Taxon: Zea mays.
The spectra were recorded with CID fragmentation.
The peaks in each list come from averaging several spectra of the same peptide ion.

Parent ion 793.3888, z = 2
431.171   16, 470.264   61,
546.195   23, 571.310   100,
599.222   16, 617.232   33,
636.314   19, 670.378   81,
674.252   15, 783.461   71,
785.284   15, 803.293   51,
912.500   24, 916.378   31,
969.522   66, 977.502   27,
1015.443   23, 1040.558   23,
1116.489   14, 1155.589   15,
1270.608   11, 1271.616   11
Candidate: SDLDDAGEIVTPTPR, 99%
Elemental formula: C66H108N18O27 | Theoretical neutral mass: 1584.7631 Da | Share of listed intensity explained: 94% | Order taken from the database: S1-L3, P12-R15
Matched peaks:
- 571.310: y5
- 670.378: y6
- 783.461: y7
- 969.522: y9
- 470.264: y4
- 803.293: b8
- 617.232: b6
- 916.378: b9
- 912.500: y8
- 1040.558: y10
- 546.195: b5
- 1015.443: b10
- 599.222: b6-H2O
- 431.171: b4
- 1155.589: y11
- 785.284: b8-H2O
- 674.252: b7
- 1116.489: b11
- 1271.616: y12 M+1
- 1270.608: y12